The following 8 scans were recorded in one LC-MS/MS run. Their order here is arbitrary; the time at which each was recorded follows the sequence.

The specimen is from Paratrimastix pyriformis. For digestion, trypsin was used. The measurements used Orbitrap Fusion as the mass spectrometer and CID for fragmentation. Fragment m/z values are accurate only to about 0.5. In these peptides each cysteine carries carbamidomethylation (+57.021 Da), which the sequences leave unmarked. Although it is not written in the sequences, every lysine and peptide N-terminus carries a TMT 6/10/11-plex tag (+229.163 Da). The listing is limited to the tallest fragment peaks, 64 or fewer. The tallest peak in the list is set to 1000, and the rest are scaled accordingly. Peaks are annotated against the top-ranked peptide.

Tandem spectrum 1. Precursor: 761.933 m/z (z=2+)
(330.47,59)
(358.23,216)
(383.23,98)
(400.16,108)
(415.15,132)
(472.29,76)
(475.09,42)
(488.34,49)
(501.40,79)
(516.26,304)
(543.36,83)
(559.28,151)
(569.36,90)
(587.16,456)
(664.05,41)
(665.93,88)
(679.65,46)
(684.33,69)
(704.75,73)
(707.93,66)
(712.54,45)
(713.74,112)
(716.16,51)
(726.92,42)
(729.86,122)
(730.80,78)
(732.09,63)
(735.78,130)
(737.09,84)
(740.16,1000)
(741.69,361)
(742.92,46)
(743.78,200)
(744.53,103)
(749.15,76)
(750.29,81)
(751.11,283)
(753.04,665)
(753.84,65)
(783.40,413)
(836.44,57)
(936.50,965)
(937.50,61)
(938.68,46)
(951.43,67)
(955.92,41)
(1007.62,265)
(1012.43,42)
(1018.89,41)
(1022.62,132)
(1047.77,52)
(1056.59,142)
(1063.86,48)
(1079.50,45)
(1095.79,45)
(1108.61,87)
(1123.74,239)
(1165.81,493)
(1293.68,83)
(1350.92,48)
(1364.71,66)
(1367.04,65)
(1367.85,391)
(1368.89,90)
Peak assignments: y3 (400.16) | y4 (501.40) | y7 (740.16) | y9 (936.50) | y10 (1007.62) | y11 (1108.61) | y12 (1165.81) | b1 (358.23) | b2 (415.15) | b3 (516.26) | b4 (587.16) | b5 (684.33) | b6 (783.40) | b8 (951.43) | b9 (1022.62) | b10 (1123.74) | y3-17 (383.23) | b4-18 (569.36) | a3 (488.34) | a4 (559.28) | precursor-18(2+) (753.04) | y9 13C (937.50)
Ranking:
1. QGTAPVPAATPQR, confident, 99%
RT: 55.2 min

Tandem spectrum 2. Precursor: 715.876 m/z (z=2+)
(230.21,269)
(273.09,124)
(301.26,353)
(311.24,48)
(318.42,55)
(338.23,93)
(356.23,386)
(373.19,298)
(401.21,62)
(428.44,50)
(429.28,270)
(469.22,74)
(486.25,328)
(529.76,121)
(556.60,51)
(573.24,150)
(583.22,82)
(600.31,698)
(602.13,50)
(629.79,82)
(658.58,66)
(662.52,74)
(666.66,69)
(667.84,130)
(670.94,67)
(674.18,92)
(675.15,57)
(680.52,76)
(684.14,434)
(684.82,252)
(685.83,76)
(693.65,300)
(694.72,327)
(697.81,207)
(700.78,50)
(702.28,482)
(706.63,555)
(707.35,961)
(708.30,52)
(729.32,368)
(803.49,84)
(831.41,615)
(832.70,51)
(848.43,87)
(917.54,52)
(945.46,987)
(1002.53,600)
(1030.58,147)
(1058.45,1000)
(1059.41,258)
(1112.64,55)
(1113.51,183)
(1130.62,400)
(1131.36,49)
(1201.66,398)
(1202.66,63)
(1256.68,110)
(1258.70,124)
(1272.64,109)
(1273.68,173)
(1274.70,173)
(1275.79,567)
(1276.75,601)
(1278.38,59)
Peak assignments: y3 (373.19) | y5 (600.31) | y6 (729.32) | y8 (945.46) | y9 (1002.53) | y10 (1130.62) | b1 (301.26) | b2 (429.28) | b4 (573.24) | b5 (702.28) | b6 (831.41) | b8 (1058.45) | b10 (1256.68) | y5-17 (583.22) | y10-18 (1112.64) | y10-17 (1113.51) | a1 (273.09) | a2 (401.21) | y4 or b3 (486.25) | precursor-18(2+) (707.35) | b8 13C (1059.41)
Ranking:
1. AQGSEENLPTR, confident, 99%
RT: 48.9 min

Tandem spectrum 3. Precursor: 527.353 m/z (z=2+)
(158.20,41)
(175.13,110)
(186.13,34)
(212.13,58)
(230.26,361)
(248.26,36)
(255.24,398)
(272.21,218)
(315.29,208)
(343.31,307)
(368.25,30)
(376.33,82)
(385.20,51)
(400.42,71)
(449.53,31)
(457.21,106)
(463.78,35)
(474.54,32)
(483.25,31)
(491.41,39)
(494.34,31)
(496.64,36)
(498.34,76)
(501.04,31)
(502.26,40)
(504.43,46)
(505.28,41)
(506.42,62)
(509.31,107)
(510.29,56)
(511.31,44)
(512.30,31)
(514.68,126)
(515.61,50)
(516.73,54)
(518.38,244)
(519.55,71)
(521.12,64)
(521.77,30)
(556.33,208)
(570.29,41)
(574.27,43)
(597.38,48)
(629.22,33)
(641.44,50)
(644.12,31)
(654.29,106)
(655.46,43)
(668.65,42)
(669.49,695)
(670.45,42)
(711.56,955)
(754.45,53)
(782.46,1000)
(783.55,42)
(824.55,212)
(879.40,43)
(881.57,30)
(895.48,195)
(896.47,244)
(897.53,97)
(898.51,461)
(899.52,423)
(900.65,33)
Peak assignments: y1 (175.13) | y2 (272.21) | y3 (385.20) | y4 (498.34) | y5 (597.38) | y6 (654.29) | y7 (711.56) | b1 (343.31) | b2 (400.42) | b3 (457.21) | b4 (556.33) | b5 (669.49) | b6 (782.46) | y1-17 (158.20) | y3-17 (368.25) | a1 (315.29) | precursor-18(2+) (518.38) | y6 13C (655.46) | b5 13C (670.45) | b6 13C (783.55)
Ranking:
1. IGGVLIPR, confident, 99%
RT: 97.9 min

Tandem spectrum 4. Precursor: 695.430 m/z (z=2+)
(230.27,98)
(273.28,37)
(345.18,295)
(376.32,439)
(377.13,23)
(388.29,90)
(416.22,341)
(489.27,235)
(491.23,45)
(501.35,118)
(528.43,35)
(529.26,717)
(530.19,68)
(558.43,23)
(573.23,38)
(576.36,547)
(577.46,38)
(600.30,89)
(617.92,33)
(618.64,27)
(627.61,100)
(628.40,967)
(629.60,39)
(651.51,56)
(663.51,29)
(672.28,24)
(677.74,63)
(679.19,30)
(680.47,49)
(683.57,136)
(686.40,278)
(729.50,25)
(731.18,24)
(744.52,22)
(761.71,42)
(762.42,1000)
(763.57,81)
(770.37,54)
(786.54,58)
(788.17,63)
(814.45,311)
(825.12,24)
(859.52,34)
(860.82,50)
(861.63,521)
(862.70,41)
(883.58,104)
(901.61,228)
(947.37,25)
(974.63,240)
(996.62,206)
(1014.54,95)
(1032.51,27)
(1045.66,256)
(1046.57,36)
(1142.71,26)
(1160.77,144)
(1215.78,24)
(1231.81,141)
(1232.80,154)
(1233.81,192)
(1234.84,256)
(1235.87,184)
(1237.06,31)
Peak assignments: y1 (376.32) | y2 (489.27) | y3 (576.36) | y4 (762.42) | y5 (861.63) | y6 (974.63) | y7 (1045.66) | b1 (345.18) | b2 (416.22) | b3 (529.26) | b4 (628.40) | b5 (814.45) | b6 (901.61) | b7 (1014.54) | y3-18 (558.43) | y4-18 (744.52) | b6-18 (883.58) | b7-18 (996.62) | a2 (388.29) | a3 (501.35) | a5 (786.54) | precursor-18(2+) (686.40) | y1 13C (377.13) | b3 13C (530.19) | y3 13C (577.46) | b4 13C (629.60) | y4 13C (763.57) | y5 13C (862.70) | y7 13C (1046.57)
Ranking:
1. DALVWSIK, confident, 99%
RT: 117.4 min

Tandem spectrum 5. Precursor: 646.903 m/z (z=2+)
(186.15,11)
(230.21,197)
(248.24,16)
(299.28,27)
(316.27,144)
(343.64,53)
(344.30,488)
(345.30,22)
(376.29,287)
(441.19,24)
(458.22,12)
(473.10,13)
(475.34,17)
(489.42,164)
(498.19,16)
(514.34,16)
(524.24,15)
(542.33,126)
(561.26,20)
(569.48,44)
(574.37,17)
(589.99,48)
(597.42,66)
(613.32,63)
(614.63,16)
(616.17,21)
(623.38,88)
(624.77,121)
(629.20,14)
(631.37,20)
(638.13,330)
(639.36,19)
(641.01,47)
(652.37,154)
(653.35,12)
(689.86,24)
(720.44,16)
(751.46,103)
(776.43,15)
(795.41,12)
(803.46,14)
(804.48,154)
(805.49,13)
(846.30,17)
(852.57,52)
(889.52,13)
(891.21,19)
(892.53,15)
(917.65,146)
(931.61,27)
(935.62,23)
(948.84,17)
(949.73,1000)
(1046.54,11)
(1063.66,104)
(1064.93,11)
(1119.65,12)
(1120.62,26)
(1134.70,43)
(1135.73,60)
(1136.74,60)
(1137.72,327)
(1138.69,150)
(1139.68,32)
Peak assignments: y1 (376.29) | y2 (489.42) | y3 (652.37) | y4 (751.46) | y5 (852.57) | y6 (949.73) | b1 (344.30) | b2 (441.19) | b3 (542.33) | b5 (804.48) | b6 (917.65) | y6-18 (931.61) | b4-18 (623.38) | a1 (316.27) | a4 (613.32) | precursor-18(2+) (638.13) | y3 13C (653.35) | b5 13C (805.49)
Ranking:
1. NPTVYIK, confident, 99%
RT: 80.9 min

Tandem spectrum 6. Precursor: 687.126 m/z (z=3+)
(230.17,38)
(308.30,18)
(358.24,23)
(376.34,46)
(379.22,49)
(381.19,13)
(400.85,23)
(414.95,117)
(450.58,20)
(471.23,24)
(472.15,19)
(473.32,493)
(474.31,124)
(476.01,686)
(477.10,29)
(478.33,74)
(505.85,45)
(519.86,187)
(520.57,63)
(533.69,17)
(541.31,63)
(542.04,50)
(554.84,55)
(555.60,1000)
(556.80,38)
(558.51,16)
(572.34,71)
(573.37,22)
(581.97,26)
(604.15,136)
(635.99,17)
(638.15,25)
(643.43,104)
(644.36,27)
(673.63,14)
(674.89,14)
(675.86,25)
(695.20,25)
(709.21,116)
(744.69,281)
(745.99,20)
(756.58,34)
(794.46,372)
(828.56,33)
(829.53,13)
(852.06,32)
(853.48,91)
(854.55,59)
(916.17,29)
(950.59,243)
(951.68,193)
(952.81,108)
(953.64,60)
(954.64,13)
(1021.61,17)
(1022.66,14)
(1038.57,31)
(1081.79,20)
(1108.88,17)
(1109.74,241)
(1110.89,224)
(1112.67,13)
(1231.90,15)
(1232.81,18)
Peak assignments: y1 (376.34) | y2 (473.32) | y3 (572.34) | y4 (643.43) | y5 (756.58) | y6 (853.48) | y7 (950.59) | y7(2+) (476.01) | y8 (1021.61) | y12(2+) (852.06) | b2 (471.23) | b3 (828.56) | b3(2+) (414.95) | b5 (1038.57) | b5(2+) (519.86) | b6 (1109.74) | b6(2+) (555.60) | b7(2+) (604.15) | b9(2+) (709.21) | b10(2+) (744.69) | b11(2+) (794.46) | y2 13C (474.31) | y3 13C (573.37) | y4 13C (644.36) | b3 13C (829.53) | y6 13C (854.55)
Ranking:
1. QIKPLAPPIAVPK, confident, 99%
RT: 105.1 min

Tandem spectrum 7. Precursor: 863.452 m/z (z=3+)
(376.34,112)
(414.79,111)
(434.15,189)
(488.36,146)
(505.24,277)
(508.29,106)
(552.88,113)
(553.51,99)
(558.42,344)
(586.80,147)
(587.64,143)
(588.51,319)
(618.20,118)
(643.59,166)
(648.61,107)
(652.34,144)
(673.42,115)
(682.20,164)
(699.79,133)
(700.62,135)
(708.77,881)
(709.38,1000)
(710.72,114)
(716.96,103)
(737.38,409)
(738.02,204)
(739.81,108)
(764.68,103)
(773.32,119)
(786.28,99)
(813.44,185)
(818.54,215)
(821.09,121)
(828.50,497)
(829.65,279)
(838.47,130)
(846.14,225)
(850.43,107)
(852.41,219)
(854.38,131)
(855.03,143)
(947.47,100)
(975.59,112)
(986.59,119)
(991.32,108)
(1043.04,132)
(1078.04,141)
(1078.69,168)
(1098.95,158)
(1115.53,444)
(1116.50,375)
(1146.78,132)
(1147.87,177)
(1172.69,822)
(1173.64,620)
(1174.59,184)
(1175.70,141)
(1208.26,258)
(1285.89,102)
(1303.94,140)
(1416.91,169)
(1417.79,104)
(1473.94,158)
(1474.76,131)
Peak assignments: y3 (434.15) | y4 (505.24) | y5 (618.20) | y7 (818.54) | y8 (947.47) | y10 (1115.53) | y10(2+) (558.42) | y11 (1172.69) | y11(2+) (586.80) | b7 (828.50) | b8 (975.59) | b10(2+) (588.51) | b11(2+) (652.34) | b12 (1416.91) | b12(2+) (709.38) | b13 (1473.94) | b13(2+) (737.38) | b14(2+) (786.28) | b19(2+) (1043.04) | b20(2+) (1078.04) | y12(2+) or b11-18(2+) (643.59) | b7 13C (829.65) | y10 13C (1116.50) | y11 13C (1173.64) | b12 13C (1417.79) | b13 13C (1474.76)
Ranking:
1. TLGQAGAFEAQLGPAEAELAQMR, confident, 99%
RT: 139.0 min

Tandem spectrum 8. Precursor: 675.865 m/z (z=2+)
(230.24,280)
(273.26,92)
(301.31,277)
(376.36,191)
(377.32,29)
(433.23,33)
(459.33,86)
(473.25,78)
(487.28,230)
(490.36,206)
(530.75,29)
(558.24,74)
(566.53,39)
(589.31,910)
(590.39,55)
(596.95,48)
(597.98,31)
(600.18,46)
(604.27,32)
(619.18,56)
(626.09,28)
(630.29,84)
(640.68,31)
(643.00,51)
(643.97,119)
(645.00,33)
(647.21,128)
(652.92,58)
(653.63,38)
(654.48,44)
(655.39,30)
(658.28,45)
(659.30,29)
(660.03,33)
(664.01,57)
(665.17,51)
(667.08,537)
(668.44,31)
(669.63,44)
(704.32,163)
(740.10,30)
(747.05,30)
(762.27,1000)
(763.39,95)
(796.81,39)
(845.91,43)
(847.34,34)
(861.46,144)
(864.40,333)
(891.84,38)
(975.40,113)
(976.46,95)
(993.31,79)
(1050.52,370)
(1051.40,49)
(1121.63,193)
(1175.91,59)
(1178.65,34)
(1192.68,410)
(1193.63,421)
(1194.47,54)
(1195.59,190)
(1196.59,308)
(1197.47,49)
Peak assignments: y1 (376.36) | y2 (490.36) | y3 (589.31) | y4 (704.32) | y5 (864.40) | y6 (1050.52) | b1 (301.31) | b2 (487.28) | b3 (647.21) | b4 (762.27) | b5 (861.46) | b6 (975.40) | y2-17 (473.25) | y5-17 (847.34) | b3-17 (630.29) | a1 (273.26) | a2 (459.33) | a3 (619.18) | precursor-18(2+) (667.08) | y1 13C (377.32) | y3 13C (590.39) | b4 13C (763.39) | y6 13C (1051.40)
Ranking:
1. AWCDVNK, confident, 99%
RT: 76.1 min